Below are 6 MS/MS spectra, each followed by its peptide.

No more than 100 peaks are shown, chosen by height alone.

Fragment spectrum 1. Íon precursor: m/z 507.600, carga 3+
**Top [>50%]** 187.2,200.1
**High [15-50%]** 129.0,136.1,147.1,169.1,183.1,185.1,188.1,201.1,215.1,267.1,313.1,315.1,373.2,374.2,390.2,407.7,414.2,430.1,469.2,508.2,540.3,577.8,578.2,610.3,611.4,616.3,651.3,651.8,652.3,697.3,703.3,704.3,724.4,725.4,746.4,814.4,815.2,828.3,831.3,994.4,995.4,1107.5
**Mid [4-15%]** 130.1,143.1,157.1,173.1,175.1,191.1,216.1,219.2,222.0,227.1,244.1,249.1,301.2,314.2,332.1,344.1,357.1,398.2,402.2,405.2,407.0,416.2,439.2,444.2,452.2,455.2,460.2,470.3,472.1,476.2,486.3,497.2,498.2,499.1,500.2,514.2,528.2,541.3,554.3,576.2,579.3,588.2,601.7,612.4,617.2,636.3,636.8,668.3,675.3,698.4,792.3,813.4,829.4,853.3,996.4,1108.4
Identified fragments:
147.1	y1 +K
332.1	y3 +QG
469.2	y4 +H
616.3	y5 +F
703.3	y6 +S
831.3	y7 +Q
416.2	y7(2+)
994.4	y8 +Y
1107.5	y9 +L
554.3	y9(2+)
215.1	b2 +TL
414.2	b4 +AQ
129.0	y1-18
315.1	y3-17
452.2	y4-17
187.2	a2
136.1	immonium Y
617.2	y5 13C
1108.4	y9 13C
Assignment: TLAQLYQSFHQGK [99%]

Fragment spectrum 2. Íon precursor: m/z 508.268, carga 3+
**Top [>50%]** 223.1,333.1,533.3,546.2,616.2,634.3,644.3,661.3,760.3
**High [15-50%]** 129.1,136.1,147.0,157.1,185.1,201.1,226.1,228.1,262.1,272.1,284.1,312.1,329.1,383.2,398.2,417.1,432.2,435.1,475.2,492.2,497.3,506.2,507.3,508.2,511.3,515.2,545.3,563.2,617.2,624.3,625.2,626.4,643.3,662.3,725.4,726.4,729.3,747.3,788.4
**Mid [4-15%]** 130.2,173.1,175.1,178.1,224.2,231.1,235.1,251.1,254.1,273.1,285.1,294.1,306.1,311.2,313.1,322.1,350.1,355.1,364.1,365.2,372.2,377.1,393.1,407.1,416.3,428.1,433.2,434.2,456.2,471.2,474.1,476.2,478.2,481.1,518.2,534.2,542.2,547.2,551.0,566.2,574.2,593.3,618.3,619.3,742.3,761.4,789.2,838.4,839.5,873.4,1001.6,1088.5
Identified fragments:
147.0	y1 +K
284.1	y2 +H
398.2	y3 +N
511.3	y4 +L
624.3	y5 +L
725.4	y6 +T
838.4	y7 +L
1001.6	y8 +Y
1088.5	y9 +S
545.3	y9(2+)
593.3	y10(2+) +P
251.1	b2 +SY
435.1	b4 +SP
563.2	b10(2+)
129.1	y1-18
417.1	b4-18
223.1	a2
136.1	immonium Y
726.4	y6 13C
Assignment: SYSPSYLTLLNHK [99%]

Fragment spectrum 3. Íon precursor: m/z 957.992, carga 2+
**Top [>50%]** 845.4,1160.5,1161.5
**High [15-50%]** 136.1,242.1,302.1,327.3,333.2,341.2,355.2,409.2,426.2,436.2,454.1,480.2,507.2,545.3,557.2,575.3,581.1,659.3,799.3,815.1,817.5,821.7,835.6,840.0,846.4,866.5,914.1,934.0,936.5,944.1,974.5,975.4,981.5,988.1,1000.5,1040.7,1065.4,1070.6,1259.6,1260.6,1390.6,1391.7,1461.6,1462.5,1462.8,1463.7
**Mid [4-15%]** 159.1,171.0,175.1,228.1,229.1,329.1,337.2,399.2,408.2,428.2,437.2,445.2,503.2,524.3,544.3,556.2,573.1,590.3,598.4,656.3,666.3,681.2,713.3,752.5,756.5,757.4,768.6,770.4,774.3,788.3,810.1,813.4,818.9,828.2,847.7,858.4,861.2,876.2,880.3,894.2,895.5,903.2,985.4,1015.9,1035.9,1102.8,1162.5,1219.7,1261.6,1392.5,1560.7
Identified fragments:
175.1	y1 +R
333.2	y3 +SA
503.2	y5 +VA
659.3	y7 +GV
788.3	y8 +E
845.4	y9 +G
974.5	y10 +E
1160.5	y11 +W
1259.6	y12 +V
1390.6	y13 +M
1461.6	y14 +A
1560.7	y15 +V
242.1	b3 +SGP
355.2	b4 +L
454.1	b5 +V
656.3	b7 +AM
1070.6	b10 +VWE
229.1	y2-17
337.2	b4-18
436.2	b5-18
507.2	b6-18
426.2	a5
159.1	immonium W
846.4	y9 13C
975.4	y10 13C
1161.5	y11 13C
1260.6	y12 13C
1462.5	y14 13C
Assignment: SGPLVAMVWEGEGVVASAR [99%]

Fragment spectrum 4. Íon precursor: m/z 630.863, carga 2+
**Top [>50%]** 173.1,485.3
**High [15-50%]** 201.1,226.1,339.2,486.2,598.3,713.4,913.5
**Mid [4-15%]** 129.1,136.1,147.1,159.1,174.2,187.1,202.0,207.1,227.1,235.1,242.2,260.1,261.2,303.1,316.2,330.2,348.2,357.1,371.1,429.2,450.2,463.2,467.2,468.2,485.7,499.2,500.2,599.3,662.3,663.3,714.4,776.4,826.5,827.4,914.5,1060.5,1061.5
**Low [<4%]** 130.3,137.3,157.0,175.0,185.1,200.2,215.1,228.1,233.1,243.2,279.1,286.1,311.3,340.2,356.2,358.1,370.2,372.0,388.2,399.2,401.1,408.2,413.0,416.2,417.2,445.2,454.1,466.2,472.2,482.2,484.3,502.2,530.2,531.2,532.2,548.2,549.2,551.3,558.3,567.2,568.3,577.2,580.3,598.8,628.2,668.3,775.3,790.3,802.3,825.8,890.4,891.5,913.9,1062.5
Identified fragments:
147.1	y1 +K
260.1	y2 +L
388.2	y3 +Q
485.3	y4 +P
598.3	y5 +I
713.4	y6 +D
826.5	y7 +L
913.5	y8 +S
1060.5	y9 +F
201.1	b2 +SI
348.2	b3 +F
548.2	b5 +SL
663.3	b6 +D
776.4	b7 +I
129.1	y1-18
370.2	y3-18
467.2	y4-18
468.2	y4-17
330.2	b3-18
417.2	b4-18
530.2	b5-18
173.1	a2
714.4	y6 13C
1061.5	y9 13C
Assignment: SIFSLDIPQLK [99%]

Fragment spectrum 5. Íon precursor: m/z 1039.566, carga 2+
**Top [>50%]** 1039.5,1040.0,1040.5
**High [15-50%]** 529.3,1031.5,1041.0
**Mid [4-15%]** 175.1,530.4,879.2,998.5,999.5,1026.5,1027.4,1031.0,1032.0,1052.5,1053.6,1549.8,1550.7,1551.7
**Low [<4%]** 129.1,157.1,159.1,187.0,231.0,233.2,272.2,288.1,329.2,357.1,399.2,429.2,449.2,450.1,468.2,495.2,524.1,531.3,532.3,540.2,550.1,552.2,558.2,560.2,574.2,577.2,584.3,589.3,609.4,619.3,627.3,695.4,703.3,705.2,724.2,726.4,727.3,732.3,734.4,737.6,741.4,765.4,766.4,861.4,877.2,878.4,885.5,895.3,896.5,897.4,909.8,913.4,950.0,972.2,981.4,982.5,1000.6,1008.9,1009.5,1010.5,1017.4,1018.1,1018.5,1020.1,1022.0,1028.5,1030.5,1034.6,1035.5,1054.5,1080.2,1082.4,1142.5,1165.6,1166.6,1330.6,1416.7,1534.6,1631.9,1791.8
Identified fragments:
175.1	y1 +R
288.1	y2 +I
529.3	y4 +LQ
1052.5	y9
1165.6	y10 +L
449.2	b3 +RYE
550.1	b4 +T
913.4	b7 +LSY
1026.5	b8 +L
1549.8	b13
157.1	y1-18
399.2	y3-17
627.3	y5-17
1035.5	y9-17
732.3	b6-18
895.3	b7-18
1009.5	b8-17
1416.7	b12-18
129.1	a1
885.5	a7
1031.0	prec-18(2+)
1031.5	prec-17(2+)
530.4	y4 13C
Assignment: RYETLSYLPPLTDLQIR [90%]

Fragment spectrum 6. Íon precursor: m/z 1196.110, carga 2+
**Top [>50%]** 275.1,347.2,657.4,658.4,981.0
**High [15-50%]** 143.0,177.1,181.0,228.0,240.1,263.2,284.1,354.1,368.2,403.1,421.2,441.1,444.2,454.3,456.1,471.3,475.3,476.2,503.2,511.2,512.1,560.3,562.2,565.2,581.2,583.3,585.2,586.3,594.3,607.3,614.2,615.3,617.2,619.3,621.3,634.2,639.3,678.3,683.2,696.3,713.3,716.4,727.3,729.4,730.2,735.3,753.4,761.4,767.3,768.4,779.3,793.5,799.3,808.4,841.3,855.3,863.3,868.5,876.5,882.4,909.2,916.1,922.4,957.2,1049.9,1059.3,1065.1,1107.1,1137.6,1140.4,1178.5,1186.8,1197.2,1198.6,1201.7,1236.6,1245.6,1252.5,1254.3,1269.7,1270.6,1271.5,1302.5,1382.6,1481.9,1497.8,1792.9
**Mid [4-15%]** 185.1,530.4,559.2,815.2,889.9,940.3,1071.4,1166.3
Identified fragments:
275.1	y3 +AGK
503.2	y5 +VE
560.3	y6 +G
657.4	y7 +P
922.4	y9 +HQ
1270.6	y12 +NAY
1497.8	y14 +NI
228.0	b3 +AVG
768.4	y8-17
876.5	b9-18
143.0	a2
347.2	a4
767.3	a8 or y8-18
1271.5	y12 13C
Assignment: AVGFYGSLVNINAYHQPGVEAGK [90%]

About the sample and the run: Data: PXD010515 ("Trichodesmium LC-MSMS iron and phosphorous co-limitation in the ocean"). Species sampled: Trichodesmium erythraeum IMS101. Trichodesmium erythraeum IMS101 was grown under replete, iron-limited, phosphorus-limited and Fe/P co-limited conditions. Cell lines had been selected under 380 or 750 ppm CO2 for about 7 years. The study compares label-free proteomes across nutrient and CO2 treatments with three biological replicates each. Sample conditions: strain: IMS101. The protease used was trypsin. For these measurements the instrument was Orbitrap Fusion. Low-resolution MS/MS; allow 0.5 m/z on fragment masses.